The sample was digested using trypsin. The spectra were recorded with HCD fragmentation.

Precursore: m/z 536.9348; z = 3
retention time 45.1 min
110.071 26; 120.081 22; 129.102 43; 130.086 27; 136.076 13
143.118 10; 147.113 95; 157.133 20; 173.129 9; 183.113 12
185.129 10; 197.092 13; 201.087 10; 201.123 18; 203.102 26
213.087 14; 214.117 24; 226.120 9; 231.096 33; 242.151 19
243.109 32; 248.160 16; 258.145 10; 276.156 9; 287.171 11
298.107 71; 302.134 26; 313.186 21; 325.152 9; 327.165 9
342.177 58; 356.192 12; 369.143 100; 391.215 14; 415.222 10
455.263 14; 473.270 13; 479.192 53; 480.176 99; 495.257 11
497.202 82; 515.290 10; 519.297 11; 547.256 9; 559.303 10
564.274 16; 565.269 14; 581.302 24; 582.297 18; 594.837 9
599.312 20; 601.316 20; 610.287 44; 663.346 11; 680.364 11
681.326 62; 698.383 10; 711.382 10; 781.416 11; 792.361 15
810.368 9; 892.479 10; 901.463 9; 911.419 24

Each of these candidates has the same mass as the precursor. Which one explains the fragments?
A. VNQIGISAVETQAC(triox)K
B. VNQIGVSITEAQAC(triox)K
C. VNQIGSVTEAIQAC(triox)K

Pick C, VNQIGSVTEAIQAC(triox)K. Matching b and y ions: 7 for A, 9 for B and 13 for C.

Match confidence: probable, 90%
Explained peaks:
m/z 129.102: y1-H2O
m/z 130.086: y1-NH3
m/z 147.113: y1
m/z 157.133: int AI-CO
m/z 173.129: int VT-CO
m/z 183.113: int VT-H2O
m/z 185.129: int AI
m/z 197.092: b2-NH3
m/z 201.087: int EA
m/z 201.123: int VT
m/z 203.102: int TE-CO
m/z 213.087: int TE-H2O
m/z 214.117: b2
m/z 231.096: int TE
m/z 242.151: int QI
m/z 243.109: int NQ
m/z 258.145: int IGS
m/z 298.107: y2
m/z 302.134: int TEA
m/z 313.186: int AIQ
m/z 325.152: b3-NH3
m/z 342.177: b3
m/z 356.192: int NQI
m/z 369.143: y3
m/z 455.263: b4
m/z 479.192: y4-H2O
m/z 480.176: y4-NH3
m/z 495.257: b5-NH3
m/z 497.202: y4
m/z 581.302: b6-H2O
m/z 599.312: b6
m/z 610.287: y5
m/z 681.326: y6
m/z 698.383: b7
m/z 781.416: b8-H2O
m/z 792.361: y7-H2O
m/z 810.368: y7
m/z 911.419: y8